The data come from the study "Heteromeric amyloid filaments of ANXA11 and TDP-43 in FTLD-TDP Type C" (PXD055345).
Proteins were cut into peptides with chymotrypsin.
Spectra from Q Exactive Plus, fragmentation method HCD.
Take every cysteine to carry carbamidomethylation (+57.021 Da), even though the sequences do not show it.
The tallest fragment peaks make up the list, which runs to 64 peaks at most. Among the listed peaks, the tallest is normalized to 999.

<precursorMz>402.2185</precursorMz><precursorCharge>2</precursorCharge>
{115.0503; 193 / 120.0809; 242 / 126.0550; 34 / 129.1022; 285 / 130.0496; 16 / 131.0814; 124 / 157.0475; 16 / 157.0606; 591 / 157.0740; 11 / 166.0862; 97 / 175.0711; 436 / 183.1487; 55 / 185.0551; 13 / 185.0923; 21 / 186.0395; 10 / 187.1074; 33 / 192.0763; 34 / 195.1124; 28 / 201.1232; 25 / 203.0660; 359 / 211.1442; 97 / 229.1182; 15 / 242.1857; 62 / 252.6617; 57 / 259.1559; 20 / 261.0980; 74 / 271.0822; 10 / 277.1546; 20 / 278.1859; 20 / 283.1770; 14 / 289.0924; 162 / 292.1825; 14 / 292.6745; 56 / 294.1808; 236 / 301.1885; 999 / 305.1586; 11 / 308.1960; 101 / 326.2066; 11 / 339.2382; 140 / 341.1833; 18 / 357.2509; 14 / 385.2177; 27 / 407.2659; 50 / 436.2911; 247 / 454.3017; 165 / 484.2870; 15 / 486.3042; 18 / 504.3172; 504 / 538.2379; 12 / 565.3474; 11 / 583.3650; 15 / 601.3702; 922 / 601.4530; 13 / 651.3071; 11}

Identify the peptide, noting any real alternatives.
SDPPLKF (0.98)

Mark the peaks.
120.0809 -> imm. F, 166.0862 -> y(1), 175.0711 -> a(2), 183.1487 -> PL-CO internal, 185.0551 -> b(2)-H2O, 195.1124 -> PP internal, 203.0660 -> b(2), 211.1442 -> PL internal, 242.1857 -> LK internal, 252.6617 -> y(4)²⁺, 277.1546 -> y(2)-NH3, 292.6745 -> y(5)-NH3²⁺, 294.1808 -> y(2), 301.1885 -> y(5)²⁺, 308.1960 -> PPL internal, 339.2382 -> PLK internal, 407.2659 -> y(3), 436.2911 -> PPLK internal, 486.3042 -> y(4)-H2O, 504.3172 -> y(4), 601.3702 -> y(5)

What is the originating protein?
Heterogeneous nuclear ribonucleoprotein F (HNRNPF, P52597), residues 195 to 201.

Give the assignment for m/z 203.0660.
For m/z 203.0660, the assignment is b(2): the first 2 residues (SD), charge 1+.

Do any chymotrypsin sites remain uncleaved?
The number of missed sites is 1: after L5.